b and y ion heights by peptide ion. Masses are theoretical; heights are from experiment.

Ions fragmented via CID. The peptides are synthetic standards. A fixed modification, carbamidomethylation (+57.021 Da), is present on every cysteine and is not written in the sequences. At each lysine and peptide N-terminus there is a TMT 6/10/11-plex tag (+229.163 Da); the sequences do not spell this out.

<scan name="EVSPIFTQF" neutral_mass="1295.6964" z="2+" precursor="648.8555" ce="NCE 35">
<mass_to_charge>294.145 359.213 395.193 458.281 542.261 545.313 752.398 755.450 839.430 902.518 1003.566 1131.625</mass_to_charge>
<y>11.3 5.6 24.0 8.5 28.2 24.0 12.7 77.4 8.5 100.0 35.2 2.8</y>
<assignment>"y2" "b1" "y3" "b2" "y4" "b3" "y6" "b5" "y7" "b6" "b7" "b8"</assignment>
</scan>

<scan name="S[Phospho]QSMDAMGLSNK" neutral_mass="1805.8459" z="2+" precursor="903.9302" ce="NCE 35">
<mass_to_charge>376.276 397.169 475.271 490.319 525.227 532.784 577.351 612.259 641.820 690.435 705.850 743.300 747.456 858.327 878.497 929.364 949.534 1060.404 1064.561 1117.426 1195.601 1230.510 1282.633 1317.542 1410.692 1431.585</mass_to_charge>
<y>38.0 9.0 3.0 8.0 3.0 2.0 30.0 4.0 4.0 12.0 5.0 8.0 46.0 71.0 18.0 11.0 100.0 18.0 17.0 5.0 13.0 5.0 11.0 2.0 10.0 9.0</y>
<assignment>"y1" "b1" "y7^2" "y2" "b2" "y8^2" "y3" "b3" "y10^2" "y4" "y11^2" "b4" "y5" "b5" "y6" "b6" "y7" "b7" "y8" "b8" "y9" "b9" "y10" "b10" "y11" "b11"</assignment>
</scan>

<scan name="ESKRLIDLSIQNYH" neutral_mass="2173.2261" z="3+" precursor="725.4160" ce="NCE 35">
<mass_to_charge>319.140 359.213 433.183 480.306 536.848 593.390 650.903 674.326 686.373 707.445 750.961 761.358 807.503 871.532 874.442 908.518 928.554 989.469 1010.086 1300.799</mass_to_charge>
<y>3.0 2.0 2.0 2.0 1.0 2.0 71.0 10.0 1.0 4.0 11.0 1.0 12.0 33.0 12.0 3.0 97.0 1.0 100.0 2.0</y>
<assignment>"y2" "b1" "y3" "b4^2" "b5^2" "b6^2" "b7^2" "y5" "y11^2" "b8^2" "b9^2" "y6" "b10^2" "b11^2" "y7" "y13^2" "b12^2" "y8" "b13^2" "b7"</assignment>
</scan>

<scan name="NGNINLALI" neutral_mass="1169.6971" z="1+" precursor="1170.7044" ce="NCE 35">
<mass_to_charge>344.213 401.235 515.278 628.362 742.405 827.499 855.489 926.526 1039.610</mass_to_charge>
<y>1.0 2.0 12.0 14.0 36.0 14.0 54.0 100.0 100.0</y>
<assignment>"b1" "b2" "b3" "b4" "b5" "y8" "b6" "b7" "b8"</assignment>
</scan>